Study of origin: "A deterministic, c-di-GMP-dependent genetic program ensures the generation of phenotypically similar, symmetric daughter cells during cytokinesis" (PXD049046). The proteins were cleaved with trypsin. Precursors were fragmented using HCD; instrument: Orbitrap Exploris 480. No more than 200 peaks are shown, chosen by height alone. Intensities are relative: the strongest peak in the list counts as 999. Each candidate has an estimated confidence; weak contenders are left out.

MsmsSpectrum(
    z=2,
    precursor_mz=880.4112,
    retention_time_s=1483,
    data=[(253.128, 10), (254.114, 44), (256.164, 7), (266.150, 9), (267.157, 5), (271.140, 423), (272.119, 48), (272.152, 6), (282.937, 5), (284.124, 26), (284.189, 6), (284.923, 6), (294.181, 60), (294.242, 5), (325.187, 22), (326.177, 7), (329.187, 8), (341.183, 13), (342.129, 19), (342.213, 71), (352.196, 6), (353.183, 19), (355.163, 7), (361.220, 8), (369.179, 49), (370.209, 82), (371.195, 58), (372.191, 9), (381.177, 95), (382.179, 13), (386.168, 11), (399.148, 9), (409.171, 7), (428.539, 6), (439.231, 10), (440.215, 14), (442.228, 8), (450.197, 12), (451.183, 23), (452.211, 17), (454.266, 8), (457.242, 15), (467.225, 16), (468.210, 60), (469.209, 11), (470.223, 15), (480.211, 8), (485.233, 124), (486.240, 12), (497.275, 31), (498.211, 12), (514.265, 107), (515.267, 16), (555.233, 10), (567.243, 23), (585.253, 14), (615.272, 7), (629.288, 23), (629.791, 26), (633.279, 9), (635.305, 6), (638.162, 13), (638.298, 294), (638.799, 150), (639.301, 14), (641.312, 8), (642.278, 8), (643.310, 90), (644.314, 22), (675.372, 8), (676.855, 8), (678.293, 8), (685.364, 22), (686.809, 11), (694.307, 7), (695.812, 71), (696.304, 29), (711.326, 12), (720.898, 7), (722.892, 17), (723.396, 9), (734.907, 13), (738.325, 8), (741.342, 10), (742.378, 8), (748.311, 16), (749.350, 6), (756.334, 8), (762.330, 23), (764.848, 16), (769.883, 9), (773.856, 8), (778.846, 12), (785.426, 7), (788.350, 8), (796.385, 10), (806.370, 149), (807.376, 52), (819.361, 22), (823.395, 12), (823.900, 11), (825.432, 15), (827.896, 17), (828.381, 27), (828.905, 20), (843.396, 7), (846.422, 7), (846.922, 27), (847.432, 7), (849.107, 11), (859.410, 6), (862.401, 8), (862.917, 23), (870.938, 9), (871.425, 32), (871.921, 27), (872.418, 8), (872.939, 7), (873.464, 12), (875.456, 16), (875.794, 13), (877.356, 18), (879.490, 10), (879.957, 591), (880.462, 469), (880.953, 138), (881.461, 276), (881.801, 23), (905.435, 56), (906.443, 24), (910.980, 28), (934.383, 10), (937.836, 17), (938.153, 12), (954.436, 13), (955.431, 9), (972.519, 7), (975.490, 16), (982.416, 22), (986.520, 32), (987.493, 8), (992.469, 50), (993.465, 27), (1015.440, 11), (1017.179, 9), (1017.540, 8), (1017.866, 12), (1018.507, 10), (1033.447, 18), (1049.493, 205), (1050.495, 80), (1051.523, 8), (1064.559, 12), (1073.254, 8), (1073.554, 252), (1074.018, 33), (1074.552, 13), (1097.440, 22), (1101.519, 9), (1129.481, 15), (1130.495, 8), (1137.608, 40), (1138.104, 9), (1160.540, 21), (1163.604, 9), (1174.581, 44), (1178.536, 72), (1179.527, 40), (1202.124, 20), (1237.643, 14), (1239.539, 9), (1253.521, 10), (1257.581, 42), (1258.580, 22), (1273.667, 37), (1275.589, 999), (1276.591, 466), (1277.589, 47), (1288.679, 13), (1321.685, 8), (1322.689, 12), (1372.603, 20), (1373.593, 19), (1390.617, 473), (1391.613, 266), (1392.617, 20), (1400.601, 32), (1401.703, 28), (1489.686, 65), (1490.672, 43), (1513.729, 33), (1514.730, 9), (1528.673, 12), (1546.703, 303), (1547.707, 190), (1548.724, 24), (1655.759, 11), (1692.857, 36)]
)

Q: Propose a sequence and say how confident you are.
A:
1) NVGVDPEGSVYEGYFK, 99%

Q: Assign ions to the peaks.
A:
y11+: 1275.589
y12+: 1390.617
y11+ M+1: 1276.591
b3+: 271.140
y14+: 1546.703
y11++: 638.298
y12+ M+1: 1391.613
y9+: 1049.493
y14+ M+1: 1547.707
y11++ M+1: 638.799
y6+: 806.370
b5+: 485.233
y4+: 514.265
y5+: 643.310
b4+: 370.209
y9+ M+1: 1050.495
y10+: 1178.536
a4+: 342.213
y12++: 695.812
y13+: 1489.686
y2+: 294.181
b5-NH3+: 468.210
int(VGVD): 371.195
y7+: 905.435
y6+ M+1: 807.376
y8+: 992.469
int(GVDP): 369.179
y11+ M+2: 1277.589
b3-NH3+: 254.114
y11-H2O+: 1257.581
y8+ M+1: 993.465
int(PEG): 284.124
y11-NH3++: 629.791
y7+ M+1: 906.443
y14+ M+2: 1548.724
y11-H2O++: 629.288
y11-H2O+ M+1: 1258.580
y5+ M+1: 644.314
y12-H2O+: 1372.603
y12+ M+2: 1392.617
int(DPE): 342.129
b4-NH3+: 353.183
y14-H2O++: 764.848
y4+ M+1: 515.267
b5-H2O+: 467.225
int(PEGSV): 470.223
y3+: 457.242
y11++ M+2: 639.301
y3-NH3+: 440.215
b7+: 711.326
b5+ M+1: 486.240
y15++: 823.395
y12-H2O++: 686.809
y15++ M+1: 823.900
y3-H2O+: 439.231
b3-H2O+: 253.128
int(DPEG): 399.148
y14++: 773.856
b7-NH3+: 694.307
int(VGV): 256.164
b4-H2O+: 352.196

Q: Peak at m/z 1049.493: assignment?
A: Ion y9+ is the peak at m/z 1049.493: the last 9 residues (GSVYEGYFK), charge 1+.

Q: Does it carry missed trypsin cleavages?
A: None.

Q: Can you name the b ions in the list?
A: b3, b4, b5 and b7.

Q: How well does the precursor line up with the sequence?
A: The theoretical value, m/z 880.4123, yields a relative error of -1.3 ppm.